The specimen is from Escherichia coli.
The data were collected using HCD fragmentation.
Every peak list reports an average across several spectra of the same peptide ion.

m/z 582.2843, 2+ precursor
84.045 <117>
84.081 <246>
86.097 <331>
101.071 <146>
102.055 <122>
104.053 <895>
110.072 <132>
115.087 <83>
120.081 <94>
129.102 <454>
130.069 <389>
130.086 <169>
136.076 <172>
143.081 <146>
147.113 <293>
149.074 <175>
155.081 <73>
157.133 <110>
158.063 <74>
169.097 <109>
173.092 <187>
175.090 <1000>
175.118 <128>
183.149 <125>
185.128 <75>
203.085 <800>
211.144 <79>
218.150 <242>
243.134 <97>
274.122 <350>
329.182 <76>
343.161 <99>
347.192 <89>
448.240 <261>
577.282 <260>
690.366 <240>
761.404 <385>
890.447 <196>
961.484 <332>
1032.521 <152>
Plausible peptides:
* MAAEAIETEAK (prob. 0.99)
PTMs: none | Chemical formula: C48H82N12O19S | Cleavages seen: 10 of 10 | Species: Escherichia coli | Order taken from the database: none
Explained peaks:
84.045 <117> imm E-H2O
84.081 <246> imm K-NH3
86.097 <331> imm L/I
101.071 <146> none
102.055 <122> imm E
104.053 <895> imm M
110.072 <132> none
115.087 <83> internal AA-CO
120.081 <94> none
129.102 <454> y1-H2O
130.069 <389> none
130.086 <169> y1-NH3
136.076 <172> none
143.081 <146> internal AA
147.113 <293> y1
149.074 <175> none
155.081 <73> none
157.133 <110> internal AI-CO
158.063 <74> none
169.097 <109> none
173.092 <187> none
175.090 <1000> a2
175.118 <128> none
183.149 <125> none
185.128 <75> internal AI
203.085 <800> b2
211.144 <79> none
218.150 <242> y2
243.134 <97> internal IE
274.122 <350> b3
329.182 <76> y3-H2O
343.161 <99> internal AAEA
347.192 <89> y3
448.240 <261> y4
577.282 <260> y5
690.366 <240> y6
761.404 <385> y7
890.447 <196> y8
961.484 <332> y9
1032.521 <152> y10